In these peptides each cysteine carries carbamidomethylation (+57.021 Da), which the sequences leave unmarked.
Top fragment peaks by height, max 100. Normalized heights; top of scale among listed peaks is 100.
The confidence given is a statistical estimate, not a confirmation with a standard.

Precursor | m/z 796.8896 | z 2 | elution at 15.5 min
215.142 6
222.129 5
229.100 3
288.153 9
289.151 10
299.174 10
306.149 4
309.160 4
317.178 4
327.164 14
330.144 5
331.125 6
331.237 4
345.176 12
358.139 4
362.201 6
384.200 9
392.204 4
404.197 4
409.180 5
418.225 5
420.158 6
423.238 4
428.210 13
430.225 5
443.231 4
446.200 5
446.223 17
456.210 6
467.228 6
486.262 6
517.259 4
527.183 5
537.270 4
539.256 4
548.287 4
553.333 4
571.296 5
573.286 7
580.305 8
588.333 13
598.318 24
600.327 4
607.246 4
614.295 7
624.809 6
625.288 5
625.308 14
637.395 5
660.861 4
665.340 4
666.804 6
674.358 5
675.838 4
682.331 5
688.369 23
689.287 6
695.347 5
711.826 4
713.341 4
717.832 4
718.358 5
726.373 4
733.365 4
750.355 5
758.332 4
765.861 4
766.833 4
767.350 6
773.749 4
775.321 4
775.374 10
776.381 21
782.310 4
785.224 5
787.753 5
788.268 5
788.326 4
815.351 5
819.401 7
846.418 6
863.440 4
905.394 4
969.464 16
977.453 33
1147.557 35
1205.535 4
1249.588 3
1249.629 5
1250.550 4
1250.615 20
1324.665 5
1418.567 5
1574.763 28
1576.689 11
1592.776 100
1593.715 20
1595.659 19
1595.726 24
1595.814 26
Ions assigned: 331.237 -> y3 +IAK; 688.369 -> y6 +PEM; 977.453 -> y9 +DSS; 1147.557 -> y11 +GL; 624.809 -> y12^2 +T; 674.358 -> y13^2 +V; 345.176 -> b4; 446.223 -> b5 +T; 537.270 -> y10-NH3^2; 665.340 -> y13-H2O^2; 327.164 -> b4-H2O; 428.210 -> b5-H2O; 598.318 -> b7-H2O; 713.341 -> b8-H2O; 1592.776 -> p; 288.153 -> internal-SVT
Leading candidate: SASVTGLDSSPEMIAK
P(correct): 90%
Formula: C66H113N17O26S
Monoisotopic mass: 1591.7763 Da
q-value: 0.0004
From protein: Methyltransferase type 11 (Amuc_1742, B2UMK4)
Organism: Akkermansia muciniphila
Measured neutral mass: 1591.765 Da
Stretches of unproven order: S1-S3, G6-L7, D8-S10, P11-M13, I14-K16

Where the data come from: Sample species: Akkermansia muciniphila ATCC BAA-835. Experimental condition: strain: ATCC BAA-835; treatment: monoculture; medium: BHI base medium; material: cell pellet; time: 24 h. The digesting enzyme was trypsin. Source instrument: timsTOF Pro.